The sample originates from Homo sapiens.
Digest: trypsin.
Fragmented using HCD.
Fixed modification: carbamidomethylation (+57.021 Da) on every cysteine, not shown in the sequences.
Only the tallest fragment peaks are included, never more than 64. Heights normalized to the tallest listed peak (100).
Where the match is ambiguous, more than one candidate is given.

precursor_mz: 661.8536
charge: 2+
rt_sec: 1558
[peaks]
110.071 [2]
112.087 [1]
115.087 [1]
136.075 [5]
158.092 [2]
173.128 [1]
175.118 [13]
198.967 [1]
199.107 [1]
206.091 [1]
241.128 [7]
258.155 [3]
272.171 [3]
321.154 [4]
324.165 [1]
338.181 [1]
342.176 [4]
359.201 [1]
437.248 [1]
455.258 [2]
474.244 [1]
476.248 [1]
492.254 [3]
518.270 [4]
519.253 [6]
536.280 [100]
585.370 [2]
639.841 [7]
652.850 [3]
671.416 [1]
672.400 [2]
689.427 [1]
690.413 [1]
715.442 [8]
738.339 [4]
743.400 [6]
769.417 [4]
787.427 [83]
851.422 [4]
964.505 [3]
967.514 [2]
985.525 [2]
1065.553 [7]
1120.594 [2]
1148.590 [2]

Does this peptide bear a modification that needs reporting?
Nope.

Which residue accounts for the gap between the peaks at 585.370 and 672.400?
Between the peaks lies a gap of 87.030, matching serine (S), for which the residue mass is 87.032.

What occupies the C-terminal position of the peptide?
Arginine, written R.

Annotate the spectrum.
| m/z | ion |
|---|---|
| 175.12 | y1 +R |
| 338.18 | y2 +Y |
| 536.28 | y4 +PT |
| 738.34 | y6 +SD |
| 851.42 | y7 +L |
| 964.51 | y8 +L |
| 1065.55 | y9 +T |
| 258.16 | b2 +TR |
| 359.20 | b3 +T |
| 585.37 | b5 +LL |
| 672.40 | b6 +S |
| 787.43 | b7 +D |
| 985.53 | b9 +PT |
| 1148.59 | b10 +Y |
| 158.09 | y1-NH3 |
| 321.15 | y2-NH3 |
| 518.27 | y4-H2O |
| 519.25 | y4-NH3 |
| 474.24 | y8-NH3 2+ |
| 241.13 | b2-NH3 |
| 342.18 | b3-NH3 |
| 455.26 | b4-NH3 |
| 769.42 | b7-H2O |
| 967.51 | b9-H2O |
| 1120.59 | a10 |
| 652.85 | p-H2O 2+ |
| 199.11 | PT internal |
| 112.09 | immonium R-NH3 |
| 136.08 | immonium Y |

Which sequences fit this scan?
TRTLLSDPTYR
How sure: 0.99

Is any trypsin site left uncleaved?
The sequence shows 1: after R2.

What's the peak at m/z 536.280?
m/z 536.280 is assigned as y4, that is, the last 4 residues (PTYR), charge 1+.

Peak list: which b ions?
b2, b3, b5, b6, b7, b9 and b10.